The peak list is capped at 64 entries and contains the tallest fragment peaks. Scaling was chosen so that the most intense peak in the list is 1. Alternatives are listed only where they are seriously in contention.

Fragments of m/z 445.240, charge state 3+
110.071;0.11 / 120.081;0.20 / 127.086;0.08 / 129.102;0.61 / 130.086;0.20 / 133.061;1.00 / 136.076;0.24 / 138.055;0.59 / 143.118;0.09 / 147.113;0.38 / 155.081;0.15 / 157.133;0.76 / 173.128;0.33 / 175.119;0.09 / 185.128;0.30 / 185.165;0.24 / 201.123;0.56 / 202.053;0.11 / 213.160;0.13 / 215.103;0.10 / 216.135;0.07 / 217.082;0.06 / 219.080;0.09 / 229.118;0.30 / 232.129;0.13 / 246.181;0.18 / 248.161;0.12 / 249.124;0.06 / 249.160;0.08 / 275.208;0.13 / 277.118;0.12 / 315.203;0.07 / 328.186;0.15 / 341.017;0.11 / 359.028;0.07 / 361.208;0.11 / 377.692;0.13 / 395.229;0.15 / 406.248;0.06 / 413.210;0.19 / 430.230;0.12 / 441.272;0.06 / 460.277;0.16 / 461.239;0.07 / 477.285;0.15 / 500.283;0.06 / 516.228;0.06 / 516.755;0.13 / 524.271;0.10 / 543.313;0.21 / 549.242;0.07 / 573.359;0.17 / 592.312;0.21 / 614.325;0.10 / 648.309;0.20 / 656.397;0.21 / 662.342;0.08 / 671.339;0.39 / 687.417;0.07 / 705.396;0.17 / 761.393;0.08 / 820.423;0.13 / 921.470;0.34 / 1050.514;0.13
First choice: ALVETDLDAMKK, probability 0.99
Modifications: none
Molecular formula: C57H100N14O20S
Calculated monoisotopic mass: 1332.6959 Da
Backbone bonds with an ion: 10 of 11
Observed mass: 1332.698 Da
Specificity: one end was not made by the enzyme
Residues whose order the peaks leave open: A1-L2
Matched peaks:
129.102	y1-H2O
130.086	y1-NH3
147.113	y1
157.133	a2
185.128	b2
275.208	y2
395.229	b4-H2O
406.248	y3
461.239	y8++
477.285	y4
516.755	y9-H2O++
592.312	y5
705.396	y6
820.423	y7
921.470	y8
1050.514	y9

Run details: Digestion protease: trypsin. MS2 spectra: HCD, acquired on Orbitrap Exploris 480.